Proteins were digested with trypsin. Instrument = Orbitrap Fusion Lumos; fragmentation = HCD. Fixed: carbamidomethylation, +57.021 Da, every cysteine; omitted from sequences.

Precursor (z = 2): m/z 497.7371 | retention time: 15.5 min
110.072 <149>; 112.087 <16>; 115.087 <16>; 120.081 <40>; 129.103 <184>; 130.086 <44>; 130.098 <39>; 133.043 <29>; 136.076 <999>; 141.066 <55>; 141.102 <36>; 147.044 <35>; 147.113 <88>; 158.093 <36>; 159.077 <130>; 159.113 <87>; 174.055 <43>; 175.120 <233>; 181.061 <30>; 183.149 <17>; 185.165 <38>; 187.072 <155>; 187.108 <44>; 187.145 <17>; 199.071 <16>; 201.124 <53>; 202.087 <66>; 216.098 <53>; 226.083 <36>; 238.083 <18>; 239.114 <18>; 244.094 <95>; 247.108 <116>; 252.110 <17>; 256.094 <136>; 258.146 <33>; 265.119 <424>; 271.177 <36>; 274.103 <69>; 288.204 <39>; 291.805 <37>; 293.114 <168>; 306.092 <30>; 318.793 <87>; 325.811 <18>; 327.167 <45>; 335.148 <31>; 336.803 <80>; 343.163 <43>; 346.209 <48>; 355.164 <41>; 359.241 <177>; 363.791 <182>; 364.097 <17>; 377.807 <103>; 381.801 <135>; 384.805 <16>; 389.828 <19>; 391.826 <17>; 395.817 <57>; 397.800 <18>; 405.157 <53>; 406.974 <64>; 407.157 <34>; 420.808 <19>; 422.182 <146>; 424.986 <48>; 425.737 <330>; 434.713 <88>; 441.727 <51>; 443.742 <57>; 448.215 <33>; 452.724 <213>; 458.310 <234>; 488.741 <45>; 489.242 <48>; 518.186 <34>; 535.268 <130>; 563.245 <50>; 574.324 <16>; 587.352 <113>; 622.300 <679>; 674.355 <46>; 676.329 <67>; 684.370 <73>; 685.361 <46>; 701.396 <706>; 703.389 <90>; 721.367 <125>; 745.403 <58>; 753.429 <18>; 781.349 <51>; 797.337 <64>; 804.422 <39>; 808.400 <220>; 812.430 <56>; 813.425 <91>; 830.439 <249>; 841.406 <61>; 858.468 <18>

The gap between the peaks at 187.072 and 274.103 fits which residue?
The distance between the peaks is 87.031, which fits the residue mass of serine (S), 87.032.

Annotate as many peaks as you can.
622.300: y5
175.120: y1
808.400: y7
187.072: b2
422.182: y3
256.094: b3-18
535.268: y4
159.077: a2
721.367: y6
274.103: b3
405.157: y3-17
355.164: b4-18
158.093: y1-17
335.148: y2
133.043: immonium C(cam)
112.087: immonium R-17

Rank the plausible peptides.
* GESVSISCR - 0.99